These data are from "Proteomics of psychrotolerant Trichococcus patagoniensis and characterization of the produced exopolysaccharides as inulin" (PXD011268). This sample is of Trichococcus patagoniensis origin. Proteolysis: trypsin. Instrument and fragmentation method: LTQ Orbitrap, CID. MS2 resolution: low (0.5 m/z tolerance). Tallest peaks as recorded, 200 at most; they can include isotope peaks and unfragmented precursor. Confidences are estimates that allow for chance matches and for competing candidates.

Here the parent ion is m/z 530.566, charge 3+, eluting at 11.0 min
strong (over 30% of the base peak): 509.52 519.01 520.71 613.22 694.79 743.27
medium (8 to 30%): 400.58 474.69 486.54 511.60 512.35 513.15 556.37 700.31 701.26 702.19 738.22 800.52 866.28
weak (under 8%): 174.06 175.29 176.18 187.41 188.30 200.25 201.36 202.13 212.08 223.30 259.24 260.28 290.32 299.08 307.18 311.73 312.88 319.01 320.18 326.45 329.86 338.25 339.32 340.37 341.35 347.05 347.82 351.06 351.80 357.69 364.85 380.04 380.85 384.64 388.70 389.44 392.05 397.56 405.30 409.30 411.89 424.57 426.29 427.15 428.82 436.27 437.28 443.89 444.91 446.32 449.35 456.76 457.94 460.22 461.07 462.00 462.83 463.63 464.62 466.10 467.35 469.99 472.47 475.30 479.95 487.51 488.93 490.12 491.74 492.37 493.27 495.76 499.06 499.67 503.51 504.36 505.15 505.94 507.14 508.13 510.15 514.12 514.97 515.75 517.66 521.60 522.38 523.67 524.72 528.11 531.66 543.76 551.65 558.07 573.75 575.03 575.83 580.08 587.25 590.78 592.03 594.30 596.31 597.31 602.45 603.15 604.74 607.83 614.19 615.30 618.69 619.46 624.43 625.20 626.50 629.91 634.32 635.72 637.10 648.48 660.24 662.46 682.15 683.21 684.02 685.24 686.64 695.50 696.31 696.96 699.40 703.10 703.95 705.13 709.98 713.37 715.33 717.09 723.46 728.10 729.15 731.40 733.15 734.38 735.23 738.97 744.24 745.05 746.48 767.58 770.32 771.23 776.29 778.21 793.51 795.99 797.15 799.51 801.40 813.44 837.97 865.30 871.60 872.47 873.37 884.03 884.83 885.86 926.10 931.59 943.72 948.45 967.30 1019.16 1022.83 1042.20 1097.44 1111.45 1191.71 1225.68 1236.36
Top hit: NSYNYGDQESREK, probability 0.99
Modified residues: none | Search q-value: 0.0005 | Protein: Aldehyde-alcohol dehydrogenase (C8U37_1337, A0A2T5I843) | Residues: 696-708
Fragment assignments: 202.13 -> b2, 347.05 -> b3-H2O, 388.70 -> y6(2+), 446.32 -> y7(2+), 474.69 -> y8(2+), 519.01 -> y4, 556.37 -> y9(2+), 613.22 -> y10(2+), 694.79 -> y11(2+), 738.22 -> y12(2+)